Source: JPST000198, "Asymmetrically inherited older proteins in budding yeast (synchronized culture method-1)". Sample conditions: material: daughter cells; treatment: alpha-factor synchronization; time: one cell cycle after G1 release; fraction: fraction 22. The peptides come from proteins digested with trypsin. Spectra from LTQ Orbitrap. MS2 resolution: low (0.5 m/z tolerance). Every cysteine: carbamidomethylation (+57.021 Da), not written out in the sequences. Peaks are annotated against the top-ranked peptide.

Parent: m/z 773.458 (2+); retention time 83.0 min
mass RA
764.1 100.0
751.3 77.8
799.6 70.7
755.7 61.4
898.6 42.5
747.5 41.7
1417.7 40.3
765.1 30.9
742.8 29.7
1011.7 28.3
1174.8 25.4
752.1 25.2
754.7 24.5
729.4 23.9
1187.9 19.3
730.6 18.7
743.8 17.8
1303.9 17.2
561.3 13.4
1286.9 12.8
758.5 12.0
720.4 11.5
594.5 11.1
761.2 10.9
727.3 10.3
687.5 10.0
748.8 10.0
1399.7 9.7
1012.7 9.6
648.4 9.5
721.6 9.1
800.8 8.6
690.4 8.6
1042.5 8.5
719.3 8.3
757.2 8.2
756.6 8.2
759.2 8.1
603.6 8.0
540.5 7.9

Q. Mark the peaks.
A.
  603.6 y5
  648.4 b5
  729.4 b6-H2O
  747.5 b6
  764.1 precursor-H2O 2+
  799.6 y7
  800.8 y7 M+1
  898.6 y8
  1011.7 y9
  1012.7 y9 M+1
  1042.5 b9
  1174.8 y10
  1303.9 y11
  1417.7 y12

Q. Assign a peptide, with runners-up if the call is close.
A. KNEYLVPVVMILK, 99%

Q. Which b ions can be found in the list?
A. b5, b6 and b9.

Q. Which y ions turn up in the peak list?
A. y5, y7, y8, y9, y10, y11 and y12.